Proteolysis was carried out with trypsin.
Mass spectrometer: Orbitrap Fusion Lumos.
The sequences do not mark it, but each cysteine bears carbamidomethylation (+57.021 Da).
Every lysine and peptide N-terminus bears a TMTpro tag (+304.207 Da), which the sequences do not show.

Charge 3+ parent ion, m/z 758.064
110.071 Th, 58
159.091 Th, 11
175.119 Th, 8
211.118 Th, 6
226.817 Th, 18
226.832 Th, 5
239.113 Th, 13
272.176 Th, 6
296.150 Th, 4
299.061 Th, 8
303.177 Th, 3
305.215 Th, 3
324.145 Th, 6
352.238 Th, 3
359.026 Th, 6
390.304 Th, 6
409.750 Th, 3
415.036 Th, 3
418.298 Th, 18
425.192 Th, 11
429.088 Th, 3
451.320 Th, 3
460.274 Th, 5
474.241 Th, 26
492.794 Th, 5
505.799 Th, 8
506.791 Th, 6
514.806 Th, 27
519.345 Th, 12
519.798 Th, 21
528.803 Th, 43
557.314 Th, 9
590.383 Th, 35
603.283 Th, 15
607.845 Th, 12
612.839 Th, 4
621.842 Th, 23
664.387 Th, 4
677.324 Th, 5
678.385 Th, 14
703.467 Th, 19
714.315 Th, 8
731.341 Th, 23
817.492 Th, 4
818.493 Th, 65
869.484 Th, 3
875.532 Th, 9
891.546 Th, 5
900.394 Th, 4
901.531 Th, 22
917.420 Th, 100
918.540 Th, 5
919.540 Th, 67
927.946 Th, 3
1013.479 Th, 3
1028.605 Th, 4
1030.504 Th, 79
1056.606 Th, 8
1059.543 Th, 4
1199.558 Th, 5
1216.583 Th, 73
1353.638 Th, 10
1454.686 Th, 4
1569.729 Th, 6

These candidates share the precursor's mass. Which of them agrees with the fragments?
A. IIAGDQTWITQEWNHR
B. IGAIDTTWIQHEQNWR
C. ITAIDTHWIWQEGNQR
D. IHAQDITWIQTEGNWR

Candidate C: ITAIDTHWIWQEGNQR. How many b and y ions match? 3 for A, 4 for B, 23 for C and 4 for D.

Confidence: 0.99
Peak identities: y1 = 175.119; y2 = 303.177; y4 = 474.241; y5 = 603.283; y6 = 731.341; y7 = 917.420; y8 = 1030.504; y9 = 1216.583; y10 = 1353.638; y10^2 = 677.324; y11 = 1454.686; y12 = 1569.729; y15^2 = 927.946; b1 = 418.298; b2 = 519.345; b3 = 590.383; b4 = 703.467; b5 = 818.493; b6 = 919.540; b7 = 1056.606; b7^2 = 528.803; b8^2 = 621.842; b9^2 = 678.385; y6-NH3 = 714.315; y7-NH3 = 900.394; y8-NH3 = 1013.479; y9-NH3 = 1199.558; b6-H2O = 901.531; b7-H2O^2 = 519.798; b8-H2O^2 = 612.839; a1 = 390.304; a6 = 891.546; a7 = 1028.605; internal TH-CO = 211.118; internal TH = 239.113; internal HW-CO = 296.150; internal HW = 324.145; internal THW = 425.192; imm. H = 110.071; imm. W = 159.091; cleaved tag = 305.215